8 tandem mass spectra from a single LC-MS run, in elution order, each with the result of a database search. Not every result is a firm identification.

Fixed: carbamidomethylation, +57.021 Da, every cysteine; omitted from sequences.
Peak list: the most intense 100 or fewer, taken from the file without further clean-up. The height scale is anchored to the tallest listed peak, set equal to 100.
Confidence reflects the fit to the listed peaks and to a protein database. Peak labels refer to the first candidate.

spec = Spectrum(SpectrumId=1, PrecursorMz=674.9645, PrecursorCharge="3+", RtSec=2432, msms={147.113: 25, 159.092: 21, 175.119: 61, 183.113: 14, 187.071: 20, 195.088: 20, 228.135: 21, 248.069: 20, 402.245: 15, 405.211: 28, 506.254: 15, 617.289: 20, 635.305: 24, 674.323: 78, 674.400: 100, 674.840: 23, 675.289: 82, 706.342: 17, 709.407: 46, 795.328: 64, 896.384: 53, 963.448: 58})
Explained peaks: 147.113 is y1 +K | 405.211 is y4 +SNG | 506.254 is y5 +T | 635.305 is y6 +E | 795.328 is y7 +C | 896.384 is y8 +T | 706.342 is b6 | 963.448 is b9 +AGE | 617.289 is y6-18 | 187.071 is internal GE
Matches:
1. KVDDTFAGEYTCETSNGK picked at isotope +1, probability 90%
Calculated mass: 2020.8684 Da | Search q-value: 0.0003 | Species: Dreissena polymorpha

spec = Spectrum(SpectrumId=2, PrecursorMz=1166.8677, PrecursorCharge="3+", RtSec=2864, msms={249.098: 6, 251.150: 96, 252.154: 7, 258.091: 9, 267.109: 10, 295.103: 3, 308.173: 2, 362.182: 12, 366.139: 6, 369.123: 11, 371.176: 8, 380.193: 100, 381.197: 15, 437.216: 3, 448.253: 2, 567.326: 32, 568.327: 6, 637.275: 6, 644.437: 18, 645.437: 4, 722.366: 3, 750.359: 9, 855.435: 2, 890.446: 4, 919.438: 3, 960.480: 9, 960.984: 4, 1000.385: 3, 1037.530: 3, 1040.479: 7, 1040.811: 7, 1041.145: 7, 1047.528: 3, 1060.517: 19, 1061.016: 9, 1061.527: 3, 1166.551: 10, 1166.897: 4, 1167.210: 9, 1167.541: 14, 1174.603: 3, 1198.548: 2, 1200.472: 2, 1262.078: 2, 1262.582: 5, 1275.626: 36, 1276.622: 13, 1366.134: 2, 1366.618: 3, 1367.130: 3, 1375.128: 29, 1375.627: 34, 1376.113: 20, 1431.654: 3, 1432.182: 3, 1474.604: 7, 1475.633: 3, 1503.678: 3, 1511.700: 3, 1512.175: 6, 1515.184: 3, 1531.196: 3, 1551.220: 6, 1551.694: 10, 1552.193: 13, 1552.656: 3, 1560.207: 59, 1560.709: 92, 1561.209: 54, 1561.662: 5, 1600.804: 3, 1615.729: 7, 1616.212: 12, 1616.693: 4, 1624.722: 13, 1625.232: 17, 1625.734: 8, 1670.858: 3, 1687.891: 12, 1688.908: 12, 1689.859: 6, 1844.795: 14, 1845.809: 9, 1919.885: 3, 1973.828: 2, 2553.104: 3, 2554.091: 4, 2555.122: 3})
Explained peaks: -
Matches: not identified

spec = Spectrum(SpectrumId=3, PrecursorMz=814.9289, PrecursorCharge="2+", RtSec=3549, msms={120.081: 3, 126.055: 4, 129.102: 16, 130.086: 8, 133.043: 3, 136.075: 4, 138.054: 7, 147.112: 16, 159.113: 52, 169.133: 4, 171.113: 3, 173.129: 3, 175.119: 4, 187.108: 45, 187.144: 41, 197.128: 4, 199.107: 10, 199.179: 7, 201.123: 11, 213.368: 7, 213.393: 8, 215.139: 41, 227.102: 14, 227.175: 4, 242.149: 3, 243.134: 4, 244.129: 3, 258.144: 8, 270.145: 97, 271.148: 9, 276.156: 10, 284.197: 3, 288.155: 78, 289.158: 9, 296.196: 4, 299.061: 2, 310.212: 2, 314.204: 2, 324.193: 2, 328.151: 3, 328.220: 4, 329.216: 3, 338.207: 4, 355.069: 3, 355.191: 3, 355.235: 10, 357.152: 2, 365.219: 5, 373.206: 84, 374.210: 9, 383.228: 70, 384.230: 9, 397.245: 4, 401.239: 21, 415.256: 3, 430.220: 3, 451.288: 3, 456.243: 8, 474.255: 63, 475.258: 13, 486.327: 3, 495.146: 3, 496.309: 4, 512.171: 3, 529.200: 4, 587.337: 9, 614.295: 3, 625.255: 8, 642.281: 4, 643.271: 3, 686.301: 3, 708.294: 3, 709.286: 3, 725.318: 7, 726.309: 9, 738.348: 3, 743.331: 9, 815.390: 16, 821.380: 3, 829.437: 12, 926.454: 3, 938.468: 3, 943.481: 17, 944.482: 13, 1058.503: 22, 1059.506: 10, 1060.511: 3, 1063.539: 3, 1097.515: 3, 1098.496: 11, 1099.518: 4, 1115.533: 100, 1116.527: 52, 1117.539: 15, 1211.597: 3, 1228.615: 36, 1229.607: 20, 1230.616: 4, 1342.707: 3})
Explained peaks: 147.112 is y1 +K | 276.156 is y2 +E | 373.206 is y3 +P | 474.255 is y4 +T | 587.337 is y5 +I | 829.437 is y7 +NQ | 943.481 is y8 +N | 1058.503 is y9 +D | 1115.533 is y10 +G | 1228.615 is y11 +L | 187.108 is b2 +SV | 288.155 is b3 +T | 401.239 is b4 +L | 129.102 is y1-18 | 130.086 is y1-17 | 258.144 is y2-18 | 355.191 is y3-18 | 456.243 is y4-18 | 926.454 is y8-17 | 1097.515 is y10-18 | 1098.496 is y10-17 | 1211.597 is y11-17 | 270.145 is b3-18 | 383.228 is b4-18 | 496.309 is b5-18 | 159.113 is a2 | 171.113 is internal LG | 173.129 is internal VT-28 | 187.144 is internal TL-28 | 197.128 is internal TL-18 | 199.107 is internal TP | 199.179 is internal LL-28 | 201.123 is internal VT | 215.139 is internal TL | 227.102 is internal PE | 227.175 is internal LL | 242.149 is internal QI | 284.197 is internal LLG | 296.196 is internal VTL-18 | 310.212 is internal TLL-18 | 314.204 is internal VTL | 328.151 is internal TPE | 328.220 is internal TLL | 357.152 is internal NNQ | 271.148 is b3-18 isotope | 289.158 is b3 isotope | 374.210 is y3 isotope | 384.230 is b4-18 isotope | 475.258 is y4 isotope | 944.482 is y8 isotope | 1059.506 is y9 isotope | 1060.511 is y9 2nd isotope | 1116.527 is y10 isotope | 1117.539 is y10 2nd isotope
Matches:
1. SVTLLGDNNQITPEK, probability 75%

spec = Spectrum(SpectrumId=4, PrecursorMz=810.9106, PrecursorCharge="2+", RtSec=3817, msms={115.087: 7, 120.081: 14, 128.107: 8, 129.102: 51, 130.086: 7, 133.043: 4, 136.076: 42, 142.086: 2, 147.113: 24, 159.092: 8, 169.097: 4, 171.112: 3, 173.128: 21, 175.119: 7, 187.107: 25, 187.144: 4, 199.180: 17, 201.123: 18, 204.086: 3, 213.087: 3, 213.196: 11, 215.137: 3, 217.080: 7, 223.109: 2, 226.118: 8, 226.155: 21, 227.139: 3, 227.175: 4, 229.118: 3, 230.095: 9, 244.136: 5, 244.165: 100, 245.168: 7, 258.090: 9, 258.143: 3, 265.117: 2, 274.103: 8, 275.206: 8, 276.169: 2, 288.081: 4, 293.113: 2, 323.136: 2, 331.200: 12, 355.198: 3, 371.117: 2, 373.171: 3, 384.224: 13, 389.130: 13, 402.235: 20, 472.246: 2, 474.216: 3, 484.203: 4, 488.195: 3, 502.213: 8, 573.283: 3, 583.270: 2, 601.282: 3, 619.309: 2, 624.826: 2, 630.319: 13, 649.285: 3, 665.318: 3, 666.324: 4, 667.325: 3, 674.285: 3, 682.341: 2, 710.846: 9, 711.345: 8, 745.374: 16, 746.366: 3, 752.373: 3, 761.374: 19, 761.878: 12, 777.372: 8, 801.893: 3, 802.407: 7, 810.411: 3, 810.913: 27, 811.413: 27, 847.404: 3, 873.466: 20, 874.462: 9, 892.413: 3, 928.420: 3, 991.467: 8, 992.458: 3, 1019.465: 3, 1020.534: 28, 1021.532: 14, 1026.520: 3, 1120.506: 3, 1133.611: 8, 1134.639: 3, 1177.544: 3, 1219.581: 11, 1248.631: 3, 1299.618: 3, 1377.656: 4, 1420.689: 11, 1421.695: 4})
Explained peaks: 147.113 is y1 +K | 244.165 is y2 +P | 331.200 is y3 +S | 402.235 is y4 +A | 745.374 is y7 +DID | 873.466 is y8 +K | 1020.534 is y9 +F | 1133.611 is y10 +L | 1248.631 is y11 +D | 624.826 is y11^2 | 682.341 is y12^2 +D | 1420.689 is y13 +G | 710.846 is y13^2 | 761.374 is y14^2 +T | 201.123 is b2 +VT | 258.143 is b3 +G | 373.171 is b4 +D | 488.195 is b5 +D | 601.282 is b6 +L | 991.467 is b9 +FKD | 1219.581 is b11 +ID | 1377.656 is b13 +AS | 129.102 is y1-18 | 130.086 is y1-17 | 226.155 is y2-18 | 227.139 is y2-17 | 384.224 is y4-18 | 752.373 is y14-18^2 | 583.270 is b6-18 | 173.128 is a2 | 573.283 is a6 | 801.893 is precursor-18^2 | 810.913 is precursor^2 | 229.118 is internal DL | 274.103 is internal TGD | 276.169 is internal FK | 288.081 is internal GDD | 389.130 is internal TGDD | 120.081 is imm(F) | 245.168 is y2 isotope | 711.345 is y13^2 isotope | 761.878 is y14^2 isotope | 811.413 is precursor^2 isotope | 874.462 is y8 isotope | 1021.532 is y9 isotope | 1421.695 is y13 isotope
Matches:
1. VTGDDLFKDIDASPK, probability 75%

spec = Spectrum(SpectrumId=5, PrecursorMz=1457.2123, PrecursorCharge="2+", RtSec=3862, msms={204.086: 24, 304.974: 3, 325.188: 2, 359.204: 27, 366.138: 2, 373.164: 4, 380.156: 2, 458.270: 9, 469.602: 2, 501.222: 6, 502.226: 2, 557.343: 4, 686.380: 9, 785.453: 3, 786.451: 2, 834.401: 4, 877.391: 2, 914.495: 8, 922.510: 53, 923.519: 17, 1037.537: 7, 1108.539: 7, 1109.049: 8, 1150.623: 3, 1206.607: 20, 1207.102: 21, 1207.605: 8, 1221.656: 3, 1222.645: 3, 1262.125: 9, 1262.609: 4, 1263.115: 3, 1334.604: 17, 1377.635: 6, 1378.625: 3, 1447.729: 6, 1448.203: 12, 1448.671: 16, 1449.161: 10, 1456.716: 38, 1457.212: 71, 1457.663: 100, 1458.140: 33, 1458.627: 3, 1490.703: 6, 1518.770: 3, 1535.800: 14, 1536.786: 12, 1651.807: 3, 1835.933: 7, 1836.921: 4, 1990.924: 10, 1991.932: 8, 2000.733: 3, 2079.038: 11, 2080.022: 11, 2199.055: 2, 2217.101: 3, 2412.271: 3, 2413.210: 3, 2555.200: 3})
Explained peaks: 359.204 is y3 +PSR | 458.270 is y4 +V | 557.343 is y5 +V | 686.380 is y6 +E | 785.453 is y7 +V | 922.510 is y8 +H | 1037.537 is y9 +D | 1150.623 is y10 +L | 1221.656 is y11 +A | 1535.800 is y13 +QW | 1835.933 is y16 +GKD | 2079.038 is y19 +GGE | 1108.539 is y20^2 +H | 1206.607 is y22^2 +PV | 373.164 is b2 +WW | 501.222 is b3 +Q | 834.401 is b6 +PVH | 1262.609 is b11 | 1377.635 is b12 +D | 1990.924 is b17 | 1518.770 is y13-17 | 2199.055 is y20-17 | 1262.125 is y23-17^2 | 1447.729 is precursor-18^2 | 1448.203 is precursor-17^2 | 1456.716 is precursor^2 | 325.188 is internal QPV | 502.226 is b3 isotope | 786.451 is y7 isotope | 923.519 is y8 isotope | 1109.049 is y20^2 isotope | 1207.102 is y22^2 isotope | 1207.605 is y22^2 2nd isotope | 1457.212 is precursor^2 isotope | 1836.921 is y16 isotope | 1991.932 is b17 isotope
Matches:
1. WWQPVHGGEGKDQWALDHVEVVPSR picked at isotope +1, probability 99%
Calculated mass: 2911.4154 Da | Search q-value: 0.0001 | Species: Dreissena polymorpha

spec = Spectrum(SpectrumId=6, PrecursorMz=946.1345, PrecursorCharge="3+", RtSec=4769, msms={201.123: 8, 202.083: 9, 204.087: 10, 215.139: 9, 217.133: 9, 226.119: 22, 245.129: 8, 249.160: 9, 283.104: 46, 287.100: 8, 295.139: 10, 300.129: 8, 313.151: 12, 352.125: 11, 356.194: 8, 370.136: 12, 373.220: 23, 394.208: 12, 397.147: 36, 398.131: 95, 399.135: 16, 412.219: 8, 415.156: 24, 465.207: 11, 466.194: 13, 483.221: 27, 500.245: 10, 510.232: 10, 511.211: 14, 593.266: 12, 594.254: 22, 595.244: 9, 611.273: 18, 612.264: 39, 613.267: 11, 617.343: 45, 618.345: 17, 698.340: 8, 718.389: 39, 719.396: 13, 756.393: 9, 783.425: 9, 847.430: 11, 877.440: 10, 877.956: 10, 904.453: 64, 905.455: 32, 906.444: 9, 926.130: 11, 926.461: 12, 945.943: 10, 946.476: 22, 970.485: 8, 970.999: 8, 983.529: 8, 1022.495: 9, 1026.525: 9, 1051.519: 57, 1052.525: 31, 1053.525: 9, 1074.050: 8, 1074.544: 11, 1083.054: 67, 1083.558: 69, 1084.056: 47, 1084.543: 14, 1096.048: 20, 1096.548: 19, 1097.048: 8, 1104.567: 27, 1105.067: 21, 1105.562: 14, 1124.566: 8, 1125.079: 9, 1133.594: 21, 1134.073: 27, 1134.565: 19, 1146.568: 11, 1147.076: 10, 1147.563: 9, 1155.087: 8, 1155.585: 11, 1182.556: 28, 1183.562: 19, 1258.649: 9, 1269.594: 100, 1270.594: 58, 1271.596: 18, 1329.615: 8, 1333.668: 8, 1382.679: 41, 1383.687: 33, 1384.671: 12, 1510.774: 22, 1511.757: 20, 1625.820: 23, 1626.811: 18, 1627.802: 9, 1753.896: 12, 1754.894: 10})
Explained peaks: -
Matches: no peptide assigned

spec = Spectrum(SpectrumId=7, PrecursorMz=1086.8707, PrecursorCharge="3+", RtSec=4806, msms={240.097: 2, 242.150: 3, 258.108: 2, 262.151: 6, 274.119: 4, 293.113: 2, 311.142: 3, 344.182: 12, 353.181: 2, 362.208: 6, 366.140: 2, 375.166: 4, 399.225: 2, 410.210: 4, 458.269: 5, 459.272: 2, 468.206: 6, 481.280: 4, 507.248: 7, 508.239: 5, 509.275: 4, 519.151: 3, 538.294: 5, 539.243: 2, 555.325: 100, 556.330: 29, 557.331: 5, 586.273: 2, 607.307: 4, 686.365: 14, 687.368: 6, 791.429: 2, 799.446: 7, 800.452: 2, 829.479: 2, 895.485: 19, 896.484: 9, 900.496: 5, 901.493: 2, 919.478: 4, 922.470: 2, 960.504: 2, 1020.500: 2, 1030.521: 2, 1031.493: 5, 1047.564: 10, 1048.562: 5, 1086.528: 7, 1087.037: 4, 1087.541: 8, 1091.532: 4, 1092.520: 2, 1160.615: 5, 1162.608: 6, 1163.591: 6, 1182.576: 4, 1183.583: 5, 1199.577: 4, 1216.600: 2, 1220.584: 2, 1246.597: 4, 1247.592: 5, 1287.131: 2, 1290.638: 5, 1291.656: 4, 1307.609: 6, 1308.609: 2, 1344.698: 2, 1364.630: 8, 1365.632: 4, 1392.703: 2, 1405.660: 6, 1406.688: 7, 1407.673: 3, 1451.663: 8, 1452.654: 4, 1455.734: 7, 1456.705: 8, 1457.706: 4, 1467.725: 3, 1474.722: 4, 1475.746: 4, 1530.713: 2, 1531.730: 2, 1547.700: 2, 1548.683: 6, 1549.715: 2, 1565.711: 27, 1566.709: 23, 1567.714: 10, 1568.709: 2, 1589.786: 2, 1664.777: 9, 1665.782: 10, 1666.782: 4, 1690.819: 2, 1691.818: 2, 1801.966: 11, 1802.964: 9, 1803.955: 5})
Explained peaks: 919.478 is y8 | 1160.615 is y10 +LQ | 1589.786 is y13 +DWQ | 1690.819 is y14 +T | 1031.493 is y17^2 +EIE | 1287.131 is y22^2 | 242.150 is b2 +QL | 1030.521 is y9-17 | 353.181 is b3-17 | 468.206 is b4-17 | 539.243 is b5-17 | 922.470 is b9-18 | 1307.609 is b12-18 | 1549.715 is b14-18 | 1547.700 is b27-17^2 | 1086.528 is precursor^3 | 1308.609 is b12-18 isotope | 1691.818 is y14 isotope
Matches:
1. QLQDAEAALQQEIETDWQLQSDKTNQVK picked at isotope +1, probability 90%
Calculated mass: 3256.5848 Da | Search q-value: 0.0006 | Species: Dreissena polymorpha

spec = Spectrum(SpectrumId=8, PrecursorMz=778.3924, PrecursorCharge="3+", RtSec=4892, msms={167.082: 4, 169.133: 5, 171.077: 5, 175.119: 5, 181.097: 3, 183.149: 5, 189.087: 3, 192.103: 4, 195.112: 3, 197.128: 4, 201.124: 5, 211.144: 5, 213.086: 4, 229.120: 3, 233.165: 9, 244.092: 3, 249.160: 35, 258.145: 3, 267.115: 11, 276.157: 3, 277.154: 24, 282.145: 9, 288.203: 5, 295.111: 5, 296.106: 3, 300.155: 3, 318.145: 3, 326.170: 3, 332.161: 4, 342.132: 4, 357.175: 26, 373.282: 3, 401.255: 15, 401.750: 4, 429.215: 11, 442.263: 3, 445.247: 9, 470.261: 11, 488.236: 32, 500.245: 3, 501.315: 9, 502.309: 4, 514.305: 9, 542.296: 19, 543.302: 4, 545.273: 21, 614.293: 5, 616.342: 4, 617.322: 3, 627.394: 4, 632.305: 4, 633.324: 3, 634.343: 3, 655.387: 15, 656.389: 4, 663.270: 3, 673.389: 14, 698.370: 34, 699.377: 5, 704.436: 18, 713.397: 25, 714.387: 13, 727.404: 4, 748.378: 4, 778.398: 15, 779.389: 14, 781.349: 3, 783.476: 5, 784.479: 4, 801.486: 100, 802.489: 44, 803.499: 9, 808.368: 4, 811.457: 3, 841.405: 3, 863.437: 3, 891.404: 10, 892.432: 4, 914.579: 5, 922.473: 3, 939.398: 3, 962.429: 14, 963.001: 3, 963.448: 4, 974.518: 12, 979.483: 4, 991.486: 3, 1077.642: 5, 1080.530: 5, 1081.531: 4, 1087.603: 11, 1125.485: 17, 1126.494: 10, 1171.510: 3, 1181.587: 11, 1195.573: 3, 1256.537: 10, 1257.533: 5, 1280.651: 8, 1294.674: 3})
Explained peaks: 373.282 is y3 +LLK | 704.436 is y6 +PSF | 801.486 is y7 +P | 401.255 is y7^2 | 914.579 is y8 +L | 1077.642 is y9 +Y | 189.087 is b2 +ST | 663.270 is b6 | 962.429 is b9 +EGL | 1125.485 is b10 +Y | 1256.537 is b11 +M | 783.476 is y7-18 | 171.077 is b2-18 | 282.145 is internal PPS | 300.155 is internal EGL | 332.161 is internal PSF | 429.215 is internal PPSF | 445.247 is internal PSFL | 542.296 is internal PPSFL | 655.387 is internal PPSFLL | 543.302 is internal PPSFL isotope | 656.389 is internal PPSFLL isotope | 784.479 is y7-18 isotope | 802.489 is y7 isotope | 803.499 is y7 2nd isotope | 1126.494 is b10 isotope | 1257.533 is b11 isotope
Matches:
1. STECGKEGLYMYLPPSFLLK, probability 40%

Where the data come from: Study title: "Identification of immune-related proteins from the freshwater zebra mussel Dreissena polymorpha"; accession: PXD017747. The sample under study is from Dreissena polymorpha. The digestion used trypsin. What were the spectra measured on? Q Exactive HF.